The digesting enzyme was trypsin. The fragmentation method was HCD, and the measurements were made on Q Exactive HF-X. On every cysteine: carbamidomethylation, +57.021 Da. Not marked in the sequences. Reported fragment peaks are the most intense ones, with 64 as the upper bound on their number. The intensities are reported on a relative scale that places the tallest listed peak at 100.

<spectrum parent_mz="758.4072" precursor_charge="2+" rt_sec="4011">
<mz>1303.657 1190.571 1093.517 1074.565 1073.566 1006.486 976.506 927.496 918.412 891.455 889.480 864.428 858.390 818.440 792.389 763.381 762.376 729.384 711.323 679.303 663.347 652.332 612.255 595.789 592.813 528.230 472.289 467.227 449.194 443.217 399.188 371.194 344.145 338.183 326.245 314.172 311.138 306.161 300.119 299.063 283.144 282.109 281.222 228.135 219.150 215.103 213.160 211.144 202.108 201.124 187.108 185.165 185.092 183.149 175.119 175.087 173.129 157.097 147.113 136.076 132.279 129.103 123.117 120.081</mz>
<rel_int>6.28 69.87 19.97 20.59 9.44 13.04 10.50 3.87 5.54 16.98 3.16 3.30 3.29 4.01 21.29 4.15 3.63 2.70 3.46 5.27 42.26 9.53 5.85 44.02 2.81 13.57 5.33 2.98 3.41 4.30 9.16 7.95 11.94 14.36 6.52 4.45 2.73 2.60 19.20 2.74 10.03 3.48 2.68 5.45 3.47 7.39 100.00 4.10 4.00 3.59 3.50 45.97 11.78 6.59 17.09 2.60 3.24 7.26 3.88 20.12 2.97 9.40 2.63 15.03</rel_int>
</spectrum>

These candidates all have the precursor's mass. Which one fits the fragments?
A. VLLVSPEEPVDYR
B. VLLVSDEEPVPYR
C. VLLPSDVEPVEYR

C. For the b and y ions, the match counts are 8 for A, 8 for B and 14 for C.

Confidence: confident
Ion assignments:
  175.119 y1+
  338.183 y2+
  467.227 y3+
  663.347 y5+
  792.389 y6+
  891.455 y7+
  1006.486 y8+
  1093.517 y9+
  1190.571 y10+
  595.789 y10++
  1303.657 y11+
  652.332 y11++
  213.160 b2+
  326.245 b3+
  185.165 a2+
  157.097 internal PS-CO
  183.149 internal LP-CO
  185.092 internal PS
  187.108 internal DV-CO
  211.144 internal LP
  215.103 internal DV
  282.109 internal PSD-H2O
  300.119 internal PSD
  344.145 internal DVE
  399.188 internal PSDV
  528.230 internal PSDVE
  136.076 Imm-Y